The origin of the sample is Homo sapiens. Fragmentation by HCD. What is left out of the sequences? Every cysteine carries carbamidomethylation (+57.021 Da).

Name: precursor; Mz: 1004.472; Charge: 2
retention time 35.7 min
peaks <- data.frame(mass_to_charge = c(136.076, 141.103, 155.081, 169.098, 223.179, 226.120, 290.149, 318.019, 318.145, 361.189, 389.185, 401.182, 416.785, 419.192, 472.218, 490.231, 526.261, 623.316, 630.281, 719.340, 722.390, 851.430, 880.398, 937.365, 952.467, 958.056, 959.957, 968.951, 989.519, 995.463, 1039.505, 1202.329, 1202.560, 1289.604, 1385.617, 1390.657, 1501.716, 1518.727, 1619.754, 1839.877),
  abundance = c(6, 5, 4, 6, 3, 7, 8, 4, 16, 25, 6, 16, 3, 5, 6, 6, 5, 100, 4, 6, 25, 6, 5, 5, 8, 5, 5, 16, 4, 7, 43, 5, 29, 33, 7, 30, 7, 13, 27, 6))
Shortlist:
- APGYTQTSYSTEVPSTYR, probability 99%
Formula: C88H130N22O32 | Backbone bonds with an ion: 14 of 17 | Organism: Homo sapiens | Stretches of unproven order: S15-R18
Fragment annotation:
- y5+, 623.316
- y9+, 1039.505
- y11+, 1289.604
- y12+, 1390.657
- y10+, 1202.560
- y14+, 1619.754
- y6+, 722.390
- a4+, 361.189
- PGY internal, 318.145
- y17++, 968.951
- y13+, 1518.727
- y8+, 952.467
- p-H2O++, 995.463
- b13+, 1385.617
- b3+, 226.120
- b5-H2O+, 472.218
- y7+, 851.430
- b4+, 389.185
- b7+, 719.340
- immonium Y, 136.076
- b2+, 169.098
- b5+, 490.231
- PGYT internal, 419.192
- y17-H2O++, 959.957
- y4+, 526.261
- a2+, 141.103
- PG internal, 155.081